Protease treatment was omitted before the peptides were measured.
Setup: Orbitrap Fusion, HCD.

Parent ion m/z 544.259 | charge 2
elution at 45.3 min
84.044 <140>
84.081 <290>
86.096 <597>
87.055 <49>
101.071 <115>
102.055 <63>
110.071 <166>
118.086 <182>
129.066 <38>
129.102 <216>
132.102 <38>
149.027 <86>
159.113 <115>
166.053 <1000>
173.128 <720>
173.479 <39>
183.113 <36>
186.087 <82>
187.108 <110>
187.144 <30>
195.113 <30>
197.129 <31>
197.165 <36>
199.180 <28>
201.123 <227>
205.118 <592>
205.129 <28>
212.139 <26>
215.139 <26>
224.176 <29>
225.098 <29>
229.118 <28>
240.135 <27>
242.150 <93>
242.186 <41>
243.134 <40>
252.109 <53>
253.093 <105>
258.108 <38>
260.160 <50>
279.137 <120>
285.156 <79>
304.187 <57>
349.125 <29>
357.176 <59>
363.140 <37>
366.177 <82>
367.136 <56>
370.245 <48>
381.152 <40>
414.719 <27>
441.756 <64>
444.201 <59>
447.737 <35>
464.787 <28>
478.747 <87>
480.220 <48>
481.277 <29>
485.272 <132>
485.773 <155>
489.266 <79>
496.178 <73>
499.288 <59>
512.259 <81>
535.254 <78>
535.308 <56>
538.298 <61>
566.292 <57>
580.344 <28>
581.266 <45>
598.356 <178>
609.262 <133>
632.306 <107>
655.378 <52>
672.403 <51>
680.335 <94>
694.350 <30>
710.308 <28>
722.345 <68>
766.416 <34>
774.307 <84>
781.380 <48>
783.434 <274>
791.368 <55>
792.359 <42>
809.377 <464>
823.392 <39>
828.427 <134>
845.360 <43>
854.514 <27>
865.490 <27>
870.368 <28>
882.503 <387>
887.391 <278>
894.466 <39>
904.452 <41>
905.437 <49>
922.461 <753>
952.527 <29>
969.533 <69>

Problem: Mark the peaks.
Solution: 166.053 y1 | 279.137 y2 | 774.307 y6 | 887.391 y7 | 444.201 y7++ | 201.123 b2 | 566.292 b5 | 680.335 b6 | 809.377 b7 | 922.461 b8 | 215.139 y2-CH4SO | 710.308 y6-CH4SO | 823.392 y7-CH4SO | 870.368 y7-NH3 | 183.113 b2-H2O | 791.368 b7-H2O | 792.359 b7-NH3 | 904.452 b8-H2O | 905.437 b8-NH3 | 173.128 a2 | 538.298 a5 | 781.380 a7 | 894.466 a8 | 512.259 p-CH4SO++ | 535.254 p-H2O++ | 225.098 int. DH-CO | 229.118 int. ID | 243.134 int. EI | 252.109 int. HN | 253.093 int. DH | 357.176 int. NEI | 363.140 int. HNE-H2O | 366.177 int. IDH | 367.136 int. DHN | 381.152 int. HNE | 480.220 int. IDHN | 496.178 int. DHNE | 84.044 immonium E-H2O | 86.096 immonium L/I | 87.055 immonium N | 102.055 immonium E | 110.071 immonium H

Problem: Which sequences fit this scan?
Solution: SLIDHNEIM[+15.9949] (confidence 0.99)
Probably mixed in: KLQEVGQVSV (2+), giving 118.086 y1 | 205.118 y2 | 242.186 b2 | 304.187 y3 | 370.245 b3 | 489.266 y5 | 499.288 b4 | 598.356 b5 | 655.378 b6 | 783.434 b7 | 882.503 b8 | 969.533 b9